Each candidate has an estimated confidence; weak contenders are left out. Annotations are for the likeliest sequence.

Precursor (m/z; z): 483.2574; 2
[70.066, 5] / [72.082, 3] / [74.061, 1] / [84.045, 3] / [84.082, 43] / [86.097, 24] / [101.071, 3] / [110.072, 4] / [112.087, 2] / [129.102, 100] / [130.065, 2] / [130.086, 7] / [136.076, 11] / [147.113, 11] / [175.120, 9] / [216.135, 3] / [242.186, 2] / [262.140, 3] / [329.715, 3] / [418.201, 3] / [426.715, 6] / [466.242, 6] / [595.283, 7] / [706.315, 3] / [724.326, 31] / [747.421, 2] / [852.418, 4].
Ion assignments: imm. E-H2O = 84.045 | imm. K-NH3 = 84.082 | imm. L/I = 86.097 | imm. Q = 101.071 | imm. R-NH3 = 112.087 | imm. Y = 136.076 | y1 = 175.120 | b2 = 242.186 | y6-NH3^2 = 418.201 | y6^2 = 426.715 | y3 = 466.242 | y4 = 595.283 | y5-H2O = 706.315 | y5 = 724.326 | y6 = 852.418
Best candidate: IKEEYQR (good, 90%)
Elemental formula: C42H68N12O14
Intensity explained: 52%
Bond coverage: 5 of 6
Residues the ladder does not order: Y5-Q6

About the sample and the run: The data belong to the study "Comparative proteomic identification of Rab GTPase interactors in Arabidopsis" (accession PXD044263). Sample organism: Arabidopsis thaliana. Recorded for this sample: strain: Col-0; material: roots; treatment: naphthyl acetic acid; dose: 5 µM; time: 3 days after treatment (17 days growth); medium: 0.3x Murashige and Skoog, 1% sucrose, liquid; extract: anti-GFP co-immunoprecipitation of crosslinked microsomes. The digesting enzyme was trypsin. Data were collected on Q Exactive.